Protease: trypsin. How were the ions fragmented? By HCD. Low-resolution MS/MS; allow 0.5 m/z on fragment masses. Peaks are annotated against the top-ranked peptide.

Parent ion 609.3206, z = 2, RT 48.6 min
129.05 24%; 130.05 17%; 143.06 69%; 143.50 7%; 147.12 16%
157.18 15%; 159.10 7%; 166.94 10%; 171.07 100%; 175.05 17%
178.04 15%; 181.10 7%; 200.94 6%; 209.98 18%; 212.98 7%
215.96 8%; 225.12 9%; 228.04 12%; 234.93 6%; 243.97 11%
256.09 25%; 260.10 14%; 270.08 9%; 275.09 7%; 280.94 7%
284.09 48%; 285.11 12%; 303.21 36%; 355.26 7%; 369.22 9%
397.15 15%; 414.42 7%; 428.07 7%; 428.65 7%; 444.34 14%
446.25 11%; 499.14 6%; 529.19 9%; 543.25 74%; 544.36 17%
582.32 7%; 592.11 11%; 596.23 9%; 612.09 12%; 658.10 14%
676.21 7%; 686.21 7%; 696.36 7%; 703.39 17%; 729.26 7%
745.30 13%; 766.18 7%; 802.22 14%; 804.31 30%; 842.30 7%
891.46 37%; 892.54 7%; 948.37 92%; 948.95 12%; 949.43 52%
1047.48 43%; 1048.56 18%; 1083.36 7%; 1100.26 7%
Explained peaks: 147.12 (y1 +K); 260.10 (y2 +L); 446.25 (y3 +W); 543.25 (y4 +P); 703.39 (y5 +C[+57.0215]); 804.31 (y6 +T); 891.46 (y7 +S); 948.37 (y8 +G); 1047.48 (y9 +V); 171.07 (b2 +VA); 270.08 (b3 +V); 129.05 (y1-H2O); 686.21 (y5-NH3); 143.06 (a2); 159.10 (W immonium); 544.36 (y4 iso1); 892.54 (y7 iso1); 1048.56 (y9 iso1)
Top candidate: VAVGSTC[+57.0215]PWLK
Confidence in the match: firm
Runners-up: nothing close
Chemical formula: C55H88N14O15S
Precursor error: -0.6 ppm
Explained intensity: 51%
Bond coverage: 9 of 10
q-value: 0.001
Neutral mass: 1216.627 Da
Termini: one end was not made by the enzyme